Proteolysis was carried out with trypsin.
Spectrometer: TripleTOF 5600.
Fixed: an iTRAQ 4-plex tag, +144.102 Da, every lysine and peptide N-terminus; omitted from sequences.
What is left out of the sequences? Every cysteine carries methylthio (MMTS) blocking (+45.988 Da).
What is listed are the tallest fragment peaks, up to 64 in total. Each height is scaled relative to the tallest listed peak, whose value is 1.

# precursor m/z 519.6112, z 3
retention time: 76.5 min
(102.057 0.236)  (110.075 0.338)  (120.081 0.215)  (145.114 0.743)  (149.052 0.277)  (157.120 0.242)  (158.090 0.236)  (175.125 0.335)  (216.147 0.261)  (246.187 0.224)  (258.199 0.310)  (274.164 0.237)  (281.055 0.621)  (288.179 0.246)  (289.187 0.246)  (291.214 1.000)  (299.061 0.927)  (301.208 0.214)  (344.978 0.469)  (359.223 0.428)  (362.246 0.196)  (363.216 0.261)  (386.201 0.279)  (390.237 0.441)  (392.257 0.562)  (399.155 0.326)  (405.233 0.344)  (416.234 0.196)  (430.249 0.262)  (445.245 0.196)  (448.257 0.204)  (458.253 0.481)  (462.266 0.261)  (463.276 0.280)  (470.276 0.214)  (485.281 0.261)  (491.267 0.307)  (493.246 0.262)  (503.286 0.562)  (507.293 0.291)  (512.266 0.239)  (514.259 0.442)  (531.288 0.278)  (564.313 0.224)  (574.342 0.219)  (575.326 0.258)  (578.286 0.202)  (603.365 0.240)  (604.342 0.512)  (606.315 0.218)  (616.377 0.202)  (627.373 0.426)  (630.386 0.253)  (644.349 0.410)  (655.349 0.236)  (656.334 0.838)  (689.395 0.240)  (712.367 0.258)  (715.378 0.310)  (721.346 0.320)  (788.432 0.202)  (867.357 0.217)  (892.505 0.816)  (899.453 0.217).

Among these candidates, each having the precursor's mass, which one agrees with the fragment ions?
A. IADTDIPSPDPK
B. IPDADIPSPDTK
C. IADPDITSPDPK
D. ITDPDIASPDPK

B

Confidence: 0.99
Ion assignments:
| m/z | ion |
|---|---|
| 291.214 | y_1 |
| 392.257 | y_2 |
| 507.293 | y_3 |
| 604.342 | y_4 |
| 788.432 | y_6 |
| 470.276 | b_3 |
| 656.334 | b_5 |
| 386.201 | y_6-NH3++ |